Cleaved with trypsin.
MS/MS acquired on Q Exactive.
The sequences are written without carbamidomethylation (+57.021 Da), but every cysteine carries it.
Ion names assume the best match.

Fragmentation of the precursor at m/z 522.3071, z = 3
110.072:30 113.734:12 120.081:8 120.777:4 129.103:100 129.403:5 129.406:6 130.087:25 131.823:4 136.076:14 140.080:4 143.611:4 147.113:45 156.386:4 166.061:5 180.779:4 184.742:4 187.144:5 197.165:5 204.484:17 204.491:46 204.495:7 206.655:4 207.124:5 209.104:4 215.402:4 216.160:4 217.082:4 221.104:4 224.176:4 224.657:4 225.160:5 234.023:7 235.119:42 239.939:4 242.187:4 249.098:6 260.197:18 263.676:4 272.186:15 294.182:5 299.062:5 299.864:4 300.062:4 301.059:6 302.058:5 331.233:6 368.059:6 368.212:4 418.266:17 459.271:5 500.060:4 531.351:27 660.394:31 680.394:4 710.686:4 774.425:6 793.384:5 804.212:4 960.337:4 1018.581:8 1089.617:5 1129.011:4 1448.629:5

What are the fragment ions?
147.113 → y1 +K
260.197 → y2 +L
331.233 → y3 +A
418.266 → y4 +S
531.351 → y5 +L
660.394 → y6 +E
1018.581 → y10
1089.617 → y11 +A
242.187 → b2 +KL
129.103 → y1-H2O
130.087 → y1-NH3
224.176 → b2-H2O
225.160 → b2-NH3
459.271 → b4-NH3
774.425 → b8-H2O
110.072 → imm(H)

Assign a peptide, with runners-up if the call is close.
KLPHAGSTLELSALK (confidence 0.99)

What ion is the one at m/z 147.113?
The signal at m/z 147.113 corresponds to y1, namely the last residue (K), charge 1+.

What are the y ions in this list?
y1, y2, y3, y4, y5, y6, y10 and y11.

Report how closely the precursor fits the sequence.
Calculation gives m/z 522.3068, hence an error of +0.7 ppm.